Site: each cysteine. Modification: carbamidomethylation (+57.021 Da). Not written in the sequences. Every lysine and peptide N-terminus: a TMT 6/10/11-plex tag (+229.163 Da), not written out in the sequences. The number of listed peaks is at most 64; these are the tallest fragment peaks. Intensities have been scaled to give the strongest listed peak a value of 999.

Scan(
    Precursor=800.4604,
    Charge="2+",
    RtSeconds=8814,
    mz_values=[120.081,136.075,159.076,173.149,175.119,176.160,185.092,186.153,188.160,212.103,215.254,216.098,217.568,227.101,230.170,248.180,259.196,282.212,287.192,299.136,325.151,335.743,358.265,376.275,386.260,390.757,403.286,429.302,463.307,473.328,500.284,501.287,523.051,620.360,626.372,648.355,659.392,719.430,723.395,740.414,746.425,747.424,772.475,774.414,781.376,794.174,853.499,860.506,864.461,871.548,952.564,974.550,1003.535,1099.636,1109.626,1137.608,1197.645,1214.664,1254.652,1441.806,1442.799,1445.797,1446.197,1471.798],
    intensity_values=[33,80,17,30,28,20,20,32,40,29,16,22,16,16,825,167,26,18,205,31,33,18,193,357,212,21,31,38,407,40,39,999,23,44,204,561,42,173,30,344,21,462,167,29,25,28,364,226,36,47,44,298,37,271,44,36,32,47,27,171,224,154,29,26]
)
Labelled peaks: 120.081 [F immonium] | 136.075 [Y immonium] | 230.170 [whole tag] | 259.196 [a_1] | 287.192 [b_1] | 358.265 [a_2] | 376.275 [y_1] | 386.260 [b_2] | 463.307 [y_2] | 501.287 [b_3] | 620.360 [a_4] | 626.372 [y_3] | 648.355 [b_4] | 719.430 [a_5] | 740.414 [y_4] | 747.424 [b_5] | 853.499 [y_5] | 860.506 [b_6] | 952.564 [y_6] | 974.550 [b_7] | 1099.636 [y_7] | 1109.626 [a_8] | 1137.608 [b_8] | 1197.645 [y_8-NH3] | 1214.664 [y_8]
Candidate sequences:
1. GVDFVLNYSK (near certain, 99%)
PTMs: only the fixed ones
Molecular formula: C69[13C]8H120N14[15N]2O20
Error: -0.7 ppm
Bond coverage: 9 of 9
Protein match: Polyunsaturated fatty acid 5-lipoxygenase (ALOX5, P09917)
Residues: 175-184
Precursor neutral mass: 1598.906 Da
Order taken from the database: none

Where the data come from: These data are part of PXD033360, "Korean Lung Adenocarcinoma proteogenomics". This one is from Homo sapiens. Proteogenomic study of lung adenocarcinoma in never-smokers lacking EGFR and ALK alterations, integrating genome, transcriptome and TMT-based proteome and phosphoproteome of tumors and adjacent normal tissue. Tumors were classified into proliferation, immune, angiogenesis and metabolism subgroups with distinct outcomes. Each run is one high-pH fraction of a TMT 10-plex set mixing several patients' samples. Recorded for this sample: material: lung tissue; clinical group: never-smoker lung adenocarcinoma without EGFR or ALK alteration; extract: tryptic peptides, high-pH reversed-phase fraction, global proteome; fraction: 12. Peptides were produced with trypsin as the protease. MS instrument: Q Exactive | fragmentation: HCD.